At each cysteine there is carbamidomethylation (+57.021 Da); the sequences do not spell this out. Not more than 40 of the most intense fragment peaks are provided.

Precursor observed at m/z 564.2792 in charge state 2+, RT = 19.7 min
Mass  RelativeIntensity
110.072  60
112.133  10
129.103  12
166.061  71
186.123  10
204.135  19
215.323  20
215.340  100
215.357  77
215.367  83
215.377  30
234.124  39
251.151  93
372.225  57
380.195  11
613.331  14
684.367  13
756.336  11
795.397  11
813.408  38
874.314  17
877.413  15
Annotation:
  204.135 y2 +GK
  372.225 y4 +PA
  877.413 y9
  251.151 b2 +IH
  380.195 b3 +E
  756.336 b7
  129.103 y1-H2O
  186.123 y2-H2O
  613.331 y7-CH4SO
  684.367 y8-CH4SO
  813.408 y9-CH4SO
  110.072 imm. H
Top candidate: IHEATGM(ox)PAGK
Reliability: 90%
PTMs: oxidation on M7
Molecular formula: C47H78N14O16S
Matched intensity: 44%
Neutral mass: 1126.544 Da

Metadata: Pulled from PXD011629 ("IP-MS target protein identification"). The peptides come from proteins digested with trypsin. Frag. method: HCD.